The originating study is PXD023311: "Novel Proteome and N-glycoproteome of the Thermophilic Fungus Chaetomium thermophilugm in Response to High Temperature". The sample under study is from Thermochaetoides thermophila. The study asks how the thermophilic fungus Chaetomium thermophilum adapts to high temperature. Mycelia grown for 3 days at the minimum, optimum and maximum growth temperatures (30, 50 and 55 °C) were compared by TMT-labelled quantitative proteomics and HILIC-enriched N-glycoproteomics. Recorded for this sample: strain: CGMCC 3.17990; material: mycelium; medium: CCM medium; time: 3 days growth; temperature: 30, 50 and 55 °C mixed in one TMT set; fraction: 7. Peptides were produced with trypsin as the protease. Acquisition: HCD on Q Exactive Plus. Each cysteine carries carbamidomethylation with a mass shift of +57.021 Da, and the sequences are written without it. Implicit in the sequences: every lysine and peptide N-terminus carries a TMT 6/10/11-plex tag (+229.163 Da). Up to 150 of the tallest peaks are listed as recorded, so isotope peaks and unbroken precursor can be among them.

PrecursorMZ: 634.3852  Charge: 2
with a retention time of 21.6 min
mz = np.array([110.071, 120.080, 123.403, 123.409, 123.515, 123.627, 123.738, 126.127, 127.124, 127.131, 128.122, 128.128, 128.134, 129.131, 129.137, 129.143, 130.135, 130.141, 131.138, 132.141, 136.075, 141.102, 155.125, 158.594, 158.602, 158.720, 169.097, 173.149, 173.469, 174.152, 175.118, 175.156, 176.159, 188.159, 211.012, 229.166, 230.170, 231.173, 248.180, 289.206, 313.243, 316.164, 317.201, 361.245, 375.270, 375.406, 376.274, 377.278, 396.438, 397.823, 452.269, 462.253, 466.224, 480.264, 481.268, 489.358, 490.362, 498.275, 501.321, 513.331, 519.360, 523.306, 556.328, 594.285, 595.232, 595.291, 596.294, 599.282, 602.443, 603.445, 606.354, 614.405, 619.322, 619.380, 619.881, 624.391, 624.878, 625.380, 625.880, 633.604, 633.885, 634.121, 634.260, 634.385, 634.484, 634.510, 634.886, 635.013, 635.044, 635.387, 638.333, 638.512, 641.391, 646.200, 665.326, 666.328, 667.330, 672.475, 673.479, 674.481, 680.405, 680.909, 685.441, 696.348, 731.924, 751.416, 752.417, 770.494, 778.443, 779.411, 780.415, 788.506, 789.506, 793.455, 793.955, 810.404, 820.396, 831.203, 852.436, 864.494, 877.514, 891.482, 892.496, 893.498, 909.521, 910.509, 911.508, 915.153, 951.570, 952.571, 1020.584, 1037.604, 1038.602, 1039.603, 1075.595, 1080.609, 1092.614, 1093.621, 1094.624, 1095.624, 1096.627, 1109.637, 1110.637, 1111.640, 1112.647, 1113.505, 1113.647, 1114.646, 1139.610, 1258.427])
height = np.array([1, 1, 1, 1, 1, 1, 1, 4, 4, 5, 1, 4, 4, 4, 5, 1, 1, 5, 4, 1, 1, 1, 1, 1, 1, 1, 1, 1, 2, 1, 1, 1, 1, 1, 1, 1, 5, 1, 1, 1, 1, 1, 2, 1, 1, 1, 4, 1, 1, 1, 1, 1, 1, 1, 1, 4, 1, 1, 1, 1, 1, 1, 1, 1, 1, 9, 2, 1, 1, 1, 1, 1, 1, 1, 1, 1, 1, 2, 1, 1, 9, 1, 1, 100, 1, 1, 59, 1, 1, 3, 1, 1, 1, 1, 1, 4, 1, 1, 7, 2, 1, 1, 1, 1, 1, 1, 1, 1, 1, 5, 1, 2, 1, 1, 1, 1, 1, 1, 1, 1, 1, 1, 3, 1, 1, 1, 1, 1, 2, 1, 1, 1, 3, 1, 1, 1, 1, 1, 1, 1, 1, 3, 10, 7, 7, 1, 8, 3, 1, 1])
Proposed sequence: SYDAILK (prob. 0.99)
Molecular formula: C53[13C]8H100N10[15N]2O16 | Calculated mass: 1266.7589 Da | Precursor error: -2.4 ppm | Cleavages seen: 6 of 6 | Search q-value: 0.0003 | Taxon: Chaetomium thermophilum
Fragment matches: y1 (376.274), y2 (489.358), y3 (602.443), y4 (673.479), y5 (788.506), y6 (951.570), b1 (317.201), b2 (480.264), b3 (595.291), b4 (666.328), b5 (779.411), b6 (892.496), y5-H2O (770.494), b2-H2O (462.253), a1 (289.206), a2 (452.269), a4 (638.333), a5 (751.416), p-H2O++ (625.380), p++ (634.385), immonium Y (136.075), intact tag (230.170), tag reporter (126.127), tag reporter (127.124), tag reporter (127.131), tag reporter (128.122), tag reporter (128.128), tag reporter (128.134), tag reporter (129.131), tag reporter (129.137), tag reporter (129.143), tag reporter (130.135), tag reporter (130.141), tag reporter (131.138), tag reporter iso1 (132.141), intact tag iso1 (231.173), y1 iso1 (377.278), b2 iso1 (481.268), y2 iso1 (490.362), b3 iso1 (596.294), y3 iso1 (603.445), p-H2O++ iso1 (625.880), p++ iso1 (634.886), p++ iso2 (635.387), b4 iso1 (667.330), y4 iso1 (674.481), a5 iso1 (752.417), b5 iso1 (780.415), y5 iso1 (789.506), b6 iso1 (893.498), y6 iso1 (952.571)